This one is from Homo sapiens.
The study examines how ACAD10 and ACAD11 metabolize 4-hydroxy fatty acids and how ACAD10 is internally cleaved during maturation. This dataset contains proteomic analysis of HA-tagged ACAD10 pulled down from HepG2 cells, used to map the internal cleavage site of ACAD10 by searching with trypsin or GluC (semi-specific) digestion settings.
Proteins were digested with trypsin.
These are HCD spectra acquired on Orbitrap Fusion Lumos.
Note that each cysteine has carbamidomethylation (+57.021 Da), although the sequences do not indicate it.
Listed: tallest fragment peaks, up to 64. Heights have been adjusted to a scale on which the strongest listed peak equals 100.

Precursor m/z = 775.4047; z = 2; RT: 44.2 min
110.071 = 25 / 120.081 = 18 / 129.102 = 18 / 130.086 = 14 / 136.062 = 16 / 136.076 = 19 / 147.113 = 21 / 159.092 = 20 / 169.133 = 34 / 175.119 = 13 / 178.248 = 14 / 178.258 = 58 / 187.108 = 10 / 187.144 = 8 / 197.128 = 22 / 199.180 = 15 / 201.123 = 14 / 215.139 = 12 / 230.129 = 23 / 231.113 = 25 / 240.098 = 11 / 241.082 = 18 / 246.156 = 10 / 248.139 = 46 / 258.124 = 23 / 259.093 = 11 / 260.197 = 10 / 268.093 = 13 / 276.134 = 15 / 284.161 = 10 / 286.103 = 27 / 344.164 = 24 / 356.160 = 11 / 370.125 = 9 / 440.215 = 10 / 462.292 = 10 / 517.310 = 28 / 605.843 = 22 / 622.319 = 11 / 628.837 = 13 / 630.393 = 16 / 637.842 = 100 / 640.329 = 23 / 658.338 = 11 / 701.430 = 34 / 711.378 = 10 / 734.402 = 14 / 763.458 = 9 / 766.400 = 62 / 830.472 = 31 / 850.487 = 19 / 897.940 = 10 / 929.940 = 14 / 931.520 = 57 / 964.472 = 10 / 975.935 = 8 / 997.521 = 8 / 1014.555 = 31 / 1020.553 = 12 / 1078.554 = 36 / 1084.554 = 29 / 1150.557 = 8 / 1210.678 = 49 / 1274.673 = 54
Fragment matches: {"imm(F)": 120.081, "internal PV-CO": 169.133, "y1": 175.119, "internal IT-CO": 187.144, "internal PV": 197.128, "internal IT": 215.139, "a2": 248.139, "b2-H2O": 258.124, "b2": 276.134, "internal PVM(+15.99)": 344.164, "b3-NH3": 356.160, "y4": 517.310, "y11-CH4SO^2": 605.843, "y11-H2O^2": 628.837, "y5": 630.393, "y11^2": 637.842, "y6": 701.430, "y12^2": 711.378, "precursor-H2O^2": 766.400, "y7": 830.472, "y8": 931.520, "y9-CH4SO": 1014.555, "y9": 1078.554, "y11-CH4SO": 1210.678, "y11": 1274.673}
Putative peptide: QFPVM(+15.99)TEAITQIR
Match confidence: 0.99
Elemental formula: C68H112N18O21S; Precursor error: -1.4 ppm; Explained intensity: 55%; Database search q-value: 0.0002